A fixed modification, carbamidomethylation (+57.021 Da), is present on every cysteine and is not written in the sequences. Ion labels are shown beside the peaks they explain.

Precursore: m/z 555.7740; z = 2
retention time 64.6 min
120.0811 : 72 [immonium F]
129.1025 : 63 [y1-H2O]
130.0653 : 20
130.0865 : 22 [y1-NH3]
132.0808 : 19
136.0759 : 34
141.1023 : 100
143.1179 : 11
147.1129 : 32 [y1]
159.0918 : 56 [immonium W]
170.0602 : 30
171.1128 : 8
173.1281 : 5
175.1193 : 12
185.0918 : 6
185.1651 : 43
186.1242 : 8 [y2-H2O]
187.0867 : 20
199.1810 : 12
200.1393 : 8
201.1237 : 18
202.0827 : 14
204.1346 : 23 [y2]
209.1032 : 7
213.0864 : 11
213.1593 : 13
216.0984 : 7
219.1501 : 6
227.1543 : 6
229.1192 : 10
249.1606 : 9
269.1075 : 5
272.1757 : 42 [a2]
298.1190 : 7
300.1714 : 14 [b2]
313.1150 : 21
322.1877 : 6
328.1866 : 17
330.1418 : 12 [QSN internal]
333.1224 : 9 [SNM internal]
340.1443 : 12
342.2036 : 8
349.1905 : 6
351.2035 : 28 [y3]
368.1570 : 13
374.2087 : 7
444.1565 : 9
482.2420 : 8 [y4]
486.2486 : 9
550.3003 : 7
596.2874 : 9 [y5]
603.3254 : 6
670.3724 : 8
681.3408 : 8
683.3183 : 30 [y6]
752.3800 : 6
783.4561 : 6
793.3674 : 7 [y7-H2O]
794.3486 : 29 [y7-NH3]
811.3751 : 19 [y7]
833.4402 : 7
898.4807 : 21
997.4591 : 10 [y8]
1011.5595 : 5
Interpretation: IWQSNMFGK
Estimated probability: 99%
Competing matches: none
Calculated mass: 1109.5328 Da
Precursor error: +0.6 ppm
Cleavages seen: 8 of 8
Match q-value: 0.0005
Precursor neutral mass: 1109.533 Da
Residues whose order the peaks leave open: none

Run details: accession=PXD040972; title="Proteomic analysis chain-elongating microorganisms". Recorded for this sample: organism: Clostridium kluyveri-dominated enrichment culture; material: cell pellet; medium: mineral medium. Protein cleavage by trypsin. Fragmentation by HCD; spectra measured on Q Exactive.